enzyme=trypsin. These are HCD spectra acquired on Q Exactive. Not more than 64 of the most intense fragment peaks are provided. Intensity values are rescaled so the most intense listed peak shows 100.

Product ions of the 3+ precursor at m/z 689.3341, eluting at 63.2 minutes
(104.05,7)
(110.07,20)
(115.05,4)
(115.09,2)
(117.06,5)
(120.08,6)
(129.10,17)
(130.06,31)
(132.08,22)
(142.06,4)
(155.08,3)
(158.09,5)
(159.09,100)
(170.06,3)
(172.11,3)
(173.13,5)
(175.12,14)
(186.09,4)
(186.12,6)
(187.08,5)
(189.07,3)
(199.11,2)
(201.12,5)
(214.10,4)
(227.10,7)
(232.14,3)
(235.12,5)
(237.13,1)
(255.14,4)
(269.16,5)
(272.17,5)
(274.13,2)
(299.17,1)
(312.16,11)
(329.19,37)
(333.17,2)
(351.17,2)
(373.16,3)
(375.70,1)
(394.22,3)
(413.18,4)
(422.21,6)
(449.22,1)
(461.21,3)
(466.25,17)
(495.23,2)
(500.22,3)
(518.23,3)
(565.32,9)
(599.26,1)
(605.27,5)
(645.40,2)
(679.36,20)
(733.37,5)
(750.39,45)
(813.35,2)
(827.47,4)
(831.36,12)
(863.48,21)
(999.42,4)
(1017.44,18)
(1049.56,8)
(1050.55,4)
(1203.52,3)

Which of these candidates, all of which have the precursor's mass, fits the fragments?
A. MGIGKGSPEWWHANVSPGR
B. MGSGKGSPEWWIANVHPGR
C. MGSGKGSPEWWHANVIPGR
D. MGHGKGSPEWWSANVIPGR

B: MGSGKGSPEWWIANVHPGR. Number of matched b and y ions: 4 for A, 17 for B, 12 for C and 4 for D.

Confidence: high
Assignments:
175.12	y1
232.14	y2
329.19	y3
466.25	y4
565.32	y5
679.36	y6
750.39	y7
375.70	y7^2+
863.48	y8
1049.56	y9
189.07	b2
461.21	b5
518.23	b6
605.27	b7
831.36	b9
1017.44	b10
1203.52	b11
158.09	y1-17
312.16	y3-17
449.22	y4-17
733.37	y7-17
500.22	b6-18
813.35	b9-18
999.42	b10-18
155.08	int. PG
186.09	int. AN
186.12	int. GK
199.11	int. PE-28
227.10	int. PE
235.12	int. HP
237.13	int. VH
299.17	int. IAN
351.17	int. NVH
373.16	int. WW
413.18	int. PEW
422.21	int. ANVH
599.26	int. PEWW
104.05	M immonium
110.07	H immonium
159.09	W immonium